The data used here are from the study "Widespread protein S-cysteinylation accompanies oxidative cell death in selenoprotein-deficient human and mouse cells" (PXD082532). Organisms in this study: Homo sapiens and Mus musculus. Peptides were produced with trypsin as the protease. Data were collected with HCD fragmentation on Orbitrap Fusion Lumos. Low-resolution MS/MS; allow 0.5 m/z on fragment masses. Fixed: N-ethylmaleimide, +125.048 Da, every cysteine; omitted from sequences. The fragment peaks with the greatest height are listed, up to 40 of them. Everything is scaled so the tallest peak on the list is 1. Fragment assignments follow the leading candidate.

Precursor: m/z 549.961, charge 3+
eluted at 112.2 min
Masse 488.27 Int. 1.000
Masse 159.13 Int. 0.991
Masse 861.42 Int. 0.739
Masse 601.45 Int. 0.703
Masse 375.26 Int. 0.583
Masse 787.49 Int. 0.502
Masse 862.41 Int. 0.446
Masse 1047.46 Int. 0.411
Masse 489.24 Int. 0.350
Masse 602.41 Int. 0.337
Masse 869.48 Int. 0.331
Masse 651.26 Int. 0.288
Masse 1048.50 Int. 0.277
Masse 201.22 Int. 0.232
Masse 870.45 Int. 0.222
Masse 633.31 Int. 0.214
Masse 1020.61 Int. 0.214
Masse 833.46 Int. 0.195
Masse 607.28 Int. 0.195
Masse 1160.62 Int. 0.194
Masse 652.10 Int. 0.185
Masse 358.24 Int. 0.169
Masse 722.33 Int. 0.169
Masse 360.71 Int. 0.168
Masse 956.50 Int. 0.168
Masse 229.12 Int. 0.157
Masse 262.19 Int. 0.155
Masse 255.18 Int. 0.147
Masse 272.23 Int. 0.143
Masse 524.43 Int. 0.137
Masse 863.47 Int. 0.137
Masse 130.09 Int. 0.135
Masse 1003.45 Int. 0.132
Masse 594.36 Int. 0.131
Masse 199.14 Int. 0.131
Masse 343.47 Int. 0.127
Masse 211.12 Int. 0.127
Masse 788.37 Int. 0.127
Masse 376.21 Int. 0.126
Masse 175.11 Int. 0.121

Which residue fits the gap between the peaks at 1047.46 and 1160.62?
That is a gap of 113.16, so it matches leucine or isoleucine (L/I) (residue mass 113.08).

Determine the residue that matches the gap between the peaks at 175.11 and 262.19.
Observed 87.08, residue mass 87.03, matched to serine (S).

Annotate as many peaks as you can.
175.11 is y1; 262.19 is y2; 375.26 is y3; 488.27 is y4; 601.45 is y5; 787.49 is y6; 651.26 is b5; 861.42 is b7; 1047.46 is b8; 524.43 is b8²⁺; 1160.62 is b9; 358.24 is y3-NH3; 633.31 is b5-H2O; 159.13 is imm(W); 376.21 is y3 isotope; 489.24 is y4 isotope; 602.41 is y5 isotope; 788.37 is y6 isotope; 862.41 is b7 isotope; 1048.50 is b8 isotope

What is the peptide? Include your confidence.
CPHSTPLWLLLSR
Estimated confidence: very high, 99%

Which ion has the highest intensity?
The ion at m/z 488.27 is y4, corresponding to the last 4 residues (LLSR), charge 1+.